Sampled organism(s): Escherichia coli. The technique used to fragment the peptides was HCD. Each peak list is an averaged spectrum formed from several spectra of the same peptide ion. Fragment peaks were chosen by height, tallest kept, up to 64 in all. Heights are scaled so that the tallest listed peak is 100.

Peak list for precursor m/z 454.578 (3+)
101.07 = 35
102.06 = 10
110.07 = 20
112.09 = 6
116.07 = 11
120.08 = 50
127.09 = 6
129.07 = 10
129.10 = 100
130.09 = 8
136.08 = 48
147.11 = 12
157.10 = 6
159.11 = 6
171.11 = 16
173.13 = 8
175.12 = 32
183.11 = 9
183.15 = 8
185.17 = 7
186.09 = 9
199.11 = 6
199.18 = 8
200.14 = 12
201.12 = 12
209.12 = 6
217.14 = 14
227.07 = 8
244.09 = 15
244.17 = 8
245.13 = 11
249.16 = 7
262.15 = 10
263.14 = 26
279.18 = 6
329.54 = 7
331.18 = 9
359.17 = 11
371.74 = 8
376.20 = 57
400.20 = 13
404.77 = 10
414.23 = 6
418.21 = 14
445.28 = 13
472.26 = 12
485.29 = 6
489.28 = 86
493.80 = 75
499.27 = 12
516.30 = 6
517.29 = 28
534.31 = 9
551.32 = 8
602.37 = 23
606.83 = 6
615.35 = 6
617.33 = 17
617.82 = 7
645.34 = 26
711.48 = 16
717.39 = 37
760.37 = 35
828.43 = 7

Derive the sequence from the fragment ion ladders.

Precursor neutral mass is 1360.712 Da (m/z 454.578, charge state 3+).

Reading the y ions from the C-terminus, with water plus a proton (19.018) as the start:
y1 175.12: +156.10 = R
y2 262.15: +87.03 = S
y3 376.20: +114.05 = N
y4 489.28: +113.08 = L/I
y5 602.37: +113.09 = L/I
y6 717.39: +115.02 = D
Remaining mass between the last y ion and MH+: 644.33 = a gap (residues unknown)

b ions in order from the N-terminus, measured from a proton (1.007):
b2 200.14: +199.13 = a gap that may be A + K (this step gives no order)
b3 331.18: +131.04 = M
b4 418.21: +87.03 = S
b5 517.29: +99.08 = V
b6 645.34: +128.05 = Q
b7 760.37: +115.03 = D

These singly charged ions give only part of the sequence: {199.13}MSVQDLLNSR. L = Leu or Ile.

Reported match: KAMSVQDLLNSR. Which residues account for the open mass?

KA weighs 199.132, for the gap of 199.13.
Its calculated mass is 1360.713 Da, and the precursor gives 1360.712.

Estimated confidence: very high, 99%
Peak assignments:
| m/z | ion |
|---|---|
| 101.07 | Imm-Q |
| 112.09 | Imm-R-NH3 |
| 175.12 | y1+ |
| 183.11 | b2-NH3+ |
| 200.14 | b2+ |
| 244.09 | internal QD |
| 245.13 | y2-NH3+ |
| 262.15 | y2+ |
| 331.18 | b3+ |
| 359.17 | y3-NH3+ |
| 376.20 | y3+ |
| 400.20 | b4-H2O+ |
| 414.23 | y7-H2O++ |
| 418.21 | b4+ |
| 472.26 | y4-NH3+ |
| 489.28 | y4+ |
| 499.27 | b5-H2O+ |
| 517.29 | b5+ |
| 602.37 | y5+ |
| 645.34 | b6+ |
| 717.39 | y6+ |
| 760.37 | b7+ |
| 828.43 | y7-NH3+ |